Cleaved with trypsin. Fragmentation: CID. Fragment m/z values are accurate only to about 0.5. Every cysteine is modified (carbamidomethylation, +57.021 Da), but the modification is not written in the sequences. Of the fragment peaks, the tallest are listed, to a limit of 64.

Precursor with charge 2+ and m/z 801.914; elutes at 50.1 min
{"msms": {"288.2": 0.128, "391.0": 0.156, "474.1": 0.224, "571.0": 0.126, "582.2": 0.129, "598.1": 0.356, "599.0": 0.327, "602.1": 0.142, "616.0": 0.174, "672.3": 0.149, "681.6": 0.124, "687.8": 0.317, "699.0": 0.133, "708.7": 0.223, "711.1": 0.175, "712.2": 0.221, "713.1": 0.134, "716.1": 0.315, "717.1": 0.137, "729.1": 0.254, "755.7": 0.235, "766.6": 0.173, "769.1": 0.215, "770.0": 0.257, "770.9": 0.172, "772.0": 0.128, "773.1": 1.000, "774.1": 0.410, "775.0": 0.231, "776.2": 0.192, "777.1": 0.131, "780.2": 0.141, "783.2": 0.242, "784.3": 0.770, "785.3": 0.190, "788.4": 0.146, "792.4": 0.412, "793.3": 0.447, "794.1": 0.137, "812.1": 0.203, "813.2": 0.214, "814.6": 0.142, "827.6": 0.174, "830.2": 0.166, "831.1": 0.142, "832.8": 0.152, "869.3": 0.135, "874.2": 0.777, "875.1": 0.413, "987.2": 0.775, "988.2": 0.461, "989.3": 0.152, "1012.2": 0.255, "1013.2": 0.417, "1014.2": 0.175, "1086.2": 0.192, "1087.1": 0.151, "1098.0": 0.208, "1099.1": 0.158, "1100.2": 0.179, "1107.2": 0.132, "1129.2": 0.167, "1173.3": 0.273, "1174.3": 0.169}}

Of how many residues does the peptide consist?
Its length is 15 residues.

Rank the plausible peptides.
MGQLSVLTGNQGEIR
Confidence: secure

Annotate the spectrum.
474.1 y4+
602.1 y5+
716.1 y6+
773.1 y7+
874.2 y8+
987.2 y9+
1173.3 y11+
616.0 b6+
729.1 b7+
830.2 b8+
1129.2 b11+
598.1 b6-H2O+
711.1 b7-H2O+
712.2 b7-NH3+
813.2 b8-NH3+
869.3 b9-H2O+
713.1 b7-NH3+ M+1
717.1 y6+ M+1
774.1 y7+ M+1
875.1 y8+ M+1
988.2 y9+ M+1
1174.3 y11+ M+1

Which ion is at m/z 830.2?
The peak at m/z 830.2 is assigned to b8+, which represents the first 8 residues (MGQLSVLT), charge 1+.